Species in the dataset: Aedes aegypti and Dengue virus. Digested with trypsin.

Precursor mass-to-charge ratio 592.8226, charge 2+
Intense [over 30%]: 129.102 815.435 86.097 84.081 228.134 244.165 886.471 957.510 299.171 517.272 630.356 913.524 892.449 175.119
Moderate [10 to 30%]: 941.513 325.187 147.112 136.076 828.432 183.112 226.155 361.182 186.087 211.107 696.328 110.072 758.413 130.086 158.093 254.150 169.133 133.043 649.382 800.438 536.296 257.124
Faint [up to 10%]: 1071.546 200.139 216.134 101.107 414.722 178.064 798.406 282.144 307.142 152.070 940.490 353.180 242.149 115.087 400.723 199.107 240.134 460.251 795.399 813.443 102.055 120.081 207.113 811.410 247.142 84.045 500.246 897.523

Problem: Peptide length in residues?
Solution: Peptide length = 12 residues.

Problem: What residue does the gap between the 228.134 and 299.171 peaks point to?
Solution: Difference 71.037, in line with alanine (A) (residue mass 71.037).

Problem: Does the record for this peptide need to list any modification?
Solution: None to report.

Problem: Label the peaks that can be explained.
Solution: 815.435 is y8; 86.097 is L/I immonium; 228.134 is b2; 886.471 is y9; 957.510 is y10; 299.171 is b3; 517.272 is y5; 630.356 is y6; 175.119 is y1; 361.182 is y3; 186.087 is int. NA; 211.107 is b2-NH3; 758.413 is y7; 158.093 is y1-NH3; 257.124 is int. NAA; 1071.546 is y11; 200.139 is a2; 798.406 is y8-NH3; 282.144 is b3-NH3; 940.490 is y10-NH3; 353.180 is b4-NH3; 242.149 is int. QL; 460.251 is y4; 102.055 is E immonium; 84.045 is E-H2O immonium; 500.246 is y5-NH3

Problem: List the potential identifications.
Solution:
  LNAAGQLGVGER (confidence 0.99)